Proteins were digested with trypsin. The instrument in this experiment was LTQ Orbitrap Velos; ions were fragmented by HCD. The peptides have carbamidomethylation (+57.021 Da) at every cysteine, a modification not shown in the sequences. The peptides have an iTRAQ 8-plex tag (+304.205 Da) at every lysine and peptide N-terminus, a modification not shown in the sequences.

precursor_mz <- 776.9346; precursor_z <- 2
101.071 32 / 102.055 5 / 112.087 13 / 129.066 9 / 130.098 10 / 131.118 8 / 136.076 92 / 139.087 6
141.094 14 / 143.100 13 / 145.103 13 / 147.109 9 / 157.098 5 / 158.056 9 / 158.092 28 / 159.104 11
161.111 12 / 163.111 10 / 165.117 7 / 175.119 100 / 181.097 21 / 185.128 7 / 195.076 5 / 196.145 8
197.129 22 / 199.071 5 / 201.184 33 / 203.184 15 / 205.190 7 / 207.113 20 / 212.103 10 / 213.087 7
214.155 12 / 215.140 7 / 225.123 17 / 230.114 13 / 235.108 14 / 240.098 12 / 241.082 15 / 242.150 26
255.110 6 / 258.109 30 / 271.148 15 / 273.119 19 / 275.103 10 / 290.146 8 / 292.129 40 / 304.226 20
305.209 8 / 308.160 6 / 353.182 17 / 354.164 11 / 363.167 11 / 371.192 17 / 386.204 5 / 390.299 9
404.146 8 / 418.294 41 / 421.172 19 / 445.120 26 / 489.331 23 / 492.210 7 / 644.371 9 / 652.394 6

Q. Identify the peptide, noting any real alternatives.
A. LAYQELQIDR (99%)

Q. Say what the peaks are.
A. y1+ 175.119; y2+ 290.146; y5+ 644.371; b1+ 418.294; b2+ 489.331; b3+ 652.394; y1-NH3+ 158.092; y2-NH3+ 273.119; y3-NH3+ 386.204; a1+ 390.299; QEL-H2O internal 353.182; AYQ internal 363.167; QEL internal 371.192; YQE internal 421.172; AYQE internal 492.210; imm Q 101.071; imm E 102.055; imm R-NH3 112.087; imm Y 136.076; whole tag 305.209

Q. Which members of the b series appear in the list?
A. b1, b2 and b3.

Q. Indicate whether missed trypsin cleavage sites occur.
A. Zero.